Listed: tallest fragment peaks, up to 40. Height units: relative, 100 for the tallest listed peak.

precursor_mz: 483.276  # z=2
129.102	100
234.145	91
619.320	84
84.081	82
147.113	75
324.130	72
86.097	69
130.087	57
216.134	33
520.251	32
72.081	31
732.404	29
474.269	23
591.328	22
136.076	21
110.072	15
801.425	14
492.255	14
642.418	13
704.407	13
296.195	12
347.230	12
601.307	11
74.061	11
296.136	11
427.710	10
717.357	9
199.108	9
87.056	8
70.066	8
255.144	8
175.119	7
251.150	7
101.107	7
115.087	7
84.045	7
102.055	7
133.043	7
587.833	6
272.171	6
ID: EH[Carbamidomethyl]PVVISK
Estimated probability: 45%
Runners-up: [Carbamidomethyl]-EHPVVISK - 20%; E[Carbamidomethyl]HPVVISK - 5%
The site of the modification is ambiguous.
Neutral mass: 964.537 Da
Labelled peaks under the best match:
147.113 y1
234.145 y2
347.230 y3
642.418 y6
324.130 b2
520.251 b4
619.320 b5
732.404 b6
129.102 y1-H2O
130.087 y1-NH3
216.134 y2-H2O
601.307 b5-H2O
801.425 b7-H2O
102.055 a1
296.136 a2
492.255 a4
591.328 a5
704.407 a6
474.269 parent-H2O++
296.195 internal-PVV
70.066 imm. P
72.081 imm. V
84.045 imm. E-H2O
84.081 imm. K-NH3
86.097 imm. L/I
101.107 imm. K
110.072 imm. H

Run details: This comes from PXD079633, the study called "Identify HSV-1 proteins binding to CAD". The analysed material came from Homo sapiens. Enzyme used for proteolysis: trypsin. MS/MS on Q Exactive, fragmentation by HCD.